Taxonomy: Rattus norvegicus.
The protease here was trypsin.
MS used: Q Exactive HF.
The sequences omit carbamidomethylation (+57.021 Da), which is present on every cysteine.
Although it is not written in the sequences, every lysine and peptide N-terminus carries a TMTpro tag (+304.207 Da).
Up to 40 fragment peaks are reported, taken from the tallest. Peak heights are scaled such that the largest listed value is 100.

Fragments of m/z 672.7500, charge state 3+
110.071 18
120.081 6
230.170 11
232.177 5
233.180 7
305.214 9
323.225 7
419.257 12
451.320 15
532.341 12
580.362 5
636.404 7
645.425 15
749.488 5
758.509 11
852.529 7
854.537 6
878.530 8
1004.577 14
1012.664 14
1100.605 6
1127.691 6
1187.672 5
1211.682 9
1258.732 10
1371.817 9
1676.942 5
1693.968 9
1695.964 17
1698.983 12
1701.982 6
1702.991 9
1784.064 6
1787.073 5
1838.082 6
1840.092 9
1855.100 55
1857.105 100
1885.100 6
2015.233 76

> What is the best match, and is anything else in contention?
* NLLLMDKEK, 0.99

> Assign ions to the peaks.
305.214 (whole tag), 419.257 (b1), 451.320 (y1), 532.341 (b2), 580.362 (y2), 645.425 (b3), 758.509 (b4), 1004.577 (b6), 1012.664 (y3), 1127.691 (y4), 1258.732 (y5), 1371.817 (y6)

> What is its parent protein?
Ryanodine receptor 2 (Ryr2, B0LPN4), residues 306 to 314.

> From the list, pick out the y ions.
y1, y2, y3, y4, y5 and y6.

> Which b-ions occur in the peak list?
b1, b2, b3, b4 and b6.